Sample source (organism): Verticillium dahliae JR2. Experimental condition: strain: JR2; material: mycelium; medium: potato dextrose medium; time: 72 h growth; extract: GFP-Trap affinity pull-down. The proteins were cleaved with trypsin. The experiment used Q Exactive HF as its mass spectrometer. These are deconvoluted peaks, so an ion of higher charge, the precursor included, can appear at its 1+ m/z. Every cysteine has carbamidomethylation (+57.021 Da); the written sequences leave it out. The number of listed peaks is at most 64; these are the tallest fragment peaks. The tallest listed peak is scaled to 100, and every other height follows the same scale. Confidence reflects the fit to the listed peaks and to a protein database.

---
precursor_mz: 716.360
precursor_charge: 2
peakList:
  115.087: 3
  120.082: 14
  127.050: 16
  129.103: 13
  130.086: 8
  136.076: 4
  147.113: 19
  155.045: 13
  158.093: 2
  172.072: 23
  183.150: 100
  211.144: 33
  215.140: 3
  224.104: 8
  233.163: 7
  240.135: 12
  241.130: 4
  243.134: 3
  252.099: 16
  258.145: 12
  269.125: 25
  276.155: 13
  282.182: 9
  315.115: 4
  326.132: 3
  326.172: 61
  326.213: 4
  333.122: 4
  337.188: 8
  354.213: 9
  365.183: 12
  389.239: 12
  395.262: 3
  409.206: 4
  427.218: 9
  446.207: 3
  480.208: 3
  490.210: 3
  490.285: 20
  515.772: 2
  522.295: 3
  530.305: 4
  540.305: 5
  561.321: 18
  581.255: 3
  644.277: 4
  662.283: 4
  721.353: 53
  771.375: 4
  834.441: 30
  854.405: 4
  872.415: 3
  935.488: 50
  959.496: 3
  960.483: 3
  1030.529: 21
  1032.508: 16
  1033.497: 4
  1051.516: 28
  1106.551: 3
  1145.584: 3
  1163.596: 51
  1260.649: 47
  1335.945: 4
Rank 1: GNPLDTLCATLEK (99%)
Modified residues: only the fixed ones; Elemental formula: C60H102N16O22S; Share of listed intensity explained: 78%; Cleavages seen: 10 of 12; Protein match: Saccharopine dehydrogenase [NADP(+), L-glutamate-forming] (BJF96_g1439, A0A2J8FL64); Taxon: Verticillium dahliae; Observed mass: 1430.705 Da; Order not shown by the fragments: G1-N2, L4-D5
Peaks accounted for:
mz,ion
129.10,y1-18
130.09,y1-17
147.11,y1
155.05,b2-17
172.07,b2
183.15,internal PL-28
211.14,internal PL
215.14,internal TL
241.13,a3
243.13,internal LE
252.10,b3-17
258.15,y2-18
269.13,b3
276.16,y2
326.17,internal PLD
333.12,internal CAT
365.18,b4-17
389.24,y3
409.21,y7-17^2
427.22,internal PLDT
446.21,internal TLCA
480.21,b5-17
490.29,y4
540.31,internal PLDTL
561.32,y5
581.26,b6-17
721.35,y6
834.44,y7
935.49,y8
1032.51,y9-18
1033.50,y9-17
1145.58,y10-18
1163.60,y10
1260.65,y11